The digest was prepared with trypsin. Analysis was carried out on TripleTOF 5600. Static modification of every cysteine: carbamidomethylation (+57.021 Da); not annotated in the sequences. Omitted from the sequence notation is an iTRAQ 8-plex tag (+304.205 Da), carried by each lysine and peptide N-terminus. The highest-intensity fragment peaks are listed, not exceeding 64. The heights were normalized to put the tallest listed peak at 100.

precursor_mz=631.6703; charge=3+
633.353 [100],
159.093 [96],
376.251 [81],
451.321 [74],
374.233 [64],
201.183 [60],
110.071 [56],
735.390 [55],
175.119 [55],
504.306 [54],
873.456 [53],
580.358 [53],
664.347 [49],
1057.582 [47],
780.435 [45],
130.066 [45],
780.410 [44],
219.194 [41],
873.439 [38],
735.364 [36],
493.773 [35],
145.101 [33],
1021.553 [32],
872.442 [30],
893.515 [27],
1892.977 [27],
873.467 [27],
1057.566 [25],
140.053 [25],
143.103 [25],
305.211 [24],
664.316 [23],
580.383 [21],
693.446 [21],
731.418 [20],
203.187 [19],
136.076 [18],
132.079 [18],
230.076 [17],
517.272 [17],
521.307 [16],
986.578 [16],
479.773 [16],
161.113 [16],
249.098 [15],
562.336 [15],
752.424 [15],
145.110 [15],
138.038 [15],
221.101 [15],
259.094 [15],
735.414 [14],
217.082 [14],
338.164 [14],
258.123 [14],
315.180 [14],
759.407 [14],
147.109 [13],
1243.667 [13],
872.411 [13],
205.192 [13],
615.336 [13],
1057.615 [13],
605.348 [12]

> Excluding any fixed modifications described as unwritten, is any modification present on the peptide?
No, none to report.

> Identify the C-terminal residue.
The residue is arginine (R).

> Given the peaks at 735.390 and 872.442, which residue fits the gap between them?
The residue matching the gap of 137.052 is histidine (H), residue mass 137.059.

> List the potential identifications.
AQEFLQHAFQVDR
Estimated confidence: very high, 99%
Next best: none in contention

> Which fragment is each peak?
633.353 (b3), 376.251 (b1), 110.071 (immonium H), 735.390 (y6), 175.119 (y1), 504.306 (b2), 664.347 (y5), 780.410 (b4), 1021.553 (b6), 872.442 (y7), 893.515 (b5), 305.211 (tag ion), 517.272 (y4), 752.424 (a4), 615.336 (b8(2+)), 605.348 (a3)

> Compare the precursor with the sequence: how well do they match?
With a calculated m/z of 631.6689, the error comes to +2.3 ppm.